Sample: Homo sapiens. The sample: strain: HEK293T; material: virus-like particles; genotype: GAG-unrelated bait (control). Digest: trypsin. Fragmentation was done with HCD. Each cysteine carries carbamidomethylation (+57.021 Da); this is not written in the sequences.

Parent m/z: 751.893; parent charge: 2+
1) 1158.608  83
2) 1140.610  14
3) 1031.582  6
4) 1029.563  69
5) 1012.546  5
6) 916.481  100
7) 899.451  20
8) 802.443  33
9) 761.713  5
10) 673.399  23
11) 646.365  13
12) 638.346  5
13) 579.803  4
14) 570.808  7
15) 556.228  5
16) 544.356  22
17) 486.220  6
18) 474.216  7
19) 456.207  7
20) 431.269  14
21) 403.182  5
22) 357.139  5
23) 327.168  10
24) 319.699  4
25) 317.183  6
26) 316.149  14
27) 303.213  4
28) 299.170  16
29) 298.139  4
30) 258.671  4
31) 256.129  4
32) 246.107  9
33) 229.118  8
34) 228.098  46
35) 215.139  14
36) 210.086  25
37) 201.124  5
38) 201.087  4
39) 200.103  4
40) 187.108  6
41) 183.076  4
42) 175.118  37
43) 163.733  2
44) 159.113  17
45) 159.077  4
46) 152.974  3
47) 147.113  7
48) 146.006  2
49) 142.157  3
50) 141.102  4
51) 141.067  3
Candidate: ASSVEINEEIQKR
Probability: 99%
Other contenders: none
Mods: none
Molecular formula: C62H107N19O24
Protein match: Heparan-sulfate 6-O-sulfotransferase 2 (HS6ST2, Q96MM7)
Position in protein: 464-476
Organism: Homo sapiens
Observed mass: 1501.771 Da
Residues the ladder does not order: A1-S2
Peak assignments: 175.118 [y1], 303.213 [y2], 431.269 [y3], 544.356 [y4], 673.399 [y5], 802.443 [y6], 916.481 [y7], 1029.563 [y8], 1158.608 [y9], 579.803 [y9(2+)], 159.077 [b2], 246.107 [b3], 474.216 [b5], 899.451 [y7-17], 1012.546 [y8-17], 1140.610 [y9-18], 570.808 [y9-18(2+)], 141.067 [b2-18], 228.098 [b3-18], 327.168 [b4-18], 456.207 [b5-18], 159.113 [int SV-28], 187.108 [int SV], 201.124 [int VE-28], 229.118 [int VE], 298.139 [int SVE-18], 316.149 [int SVE], 403.182 [int SSVE], 486.220 [int EINE]